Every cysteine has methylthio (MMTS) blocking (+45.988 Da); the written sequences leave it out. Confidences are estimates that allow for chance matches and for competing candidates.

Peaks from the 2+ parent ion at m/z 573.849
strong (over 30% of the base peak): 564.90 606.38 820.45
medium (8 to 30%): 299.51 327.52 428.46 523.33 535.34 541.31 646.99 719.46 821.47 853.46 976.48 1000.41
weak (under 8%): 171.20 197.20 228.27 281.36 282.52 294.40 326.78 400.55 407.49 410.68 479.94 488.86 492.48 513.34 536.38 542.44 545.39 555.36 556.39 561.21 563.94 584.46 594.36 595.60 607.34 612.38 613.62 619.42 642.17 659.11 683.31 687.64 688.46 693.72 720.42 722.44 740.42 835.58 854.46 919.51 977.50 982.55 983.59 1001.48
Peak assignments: y2+ +FK at 294.40, y3+ +I at 407.49, y4+ +Q at 535.34, y5+ +A at 606.38, y6+ +L at 719.46, y7+ +T at 820.45, y7++ at 410.68, y8+ +V at 919.51, y9+ +G at 976.48, y9++ at 488.86, b3+ +GLG at 228.27, b5+ +VT at 428.46, b6+ +L at 541.31, b7+ +A at 612.38, b8+ +Q at 740.42, b9+ +I at 853.46, b10+ +F at 1000.41, y9-H2O++ at 479.94, b6-H2O+ at 523.33, b7-H2O+ at 594.36, a6+ at 513.34, p-H2O++ at 564.90, y4+ isotope at 536.38, b6+ isotope at 542.44, y5+ isotope at 607.34, y6+ isotope at 720.42, y7+ isotope at 821.47, b9+ isotope at 854.46, y9+ isotope at 977.50, b10+ isotope at 1001.48
Rank 1: GLGVTLAQIFK (firm)
Mods: none; Elemental formula: C54H91N13O14; Calculated mass: 1145.6808 Da; Explained intensity: 82%; From protein: 4Fe-4S ferredoxin-type domain-containing protein (BEMITA_LOCUS7924, A0A9P0AEI8); Location: 65-75; Organism: Bemisia tabaci; Residues the ladder does not order: G1-L2

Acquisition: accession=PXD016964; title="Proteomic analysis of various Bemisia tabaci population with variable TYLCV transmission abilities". The sample was sourced from Bemisia tabaci. Sample conditions: material: whole adult insects; medium: cotton seedlings. Digestion: trypsin. Instrument for these spectra: LTQ Orbitrap Velos. Fragment m/z values are accurate only to about 0.5.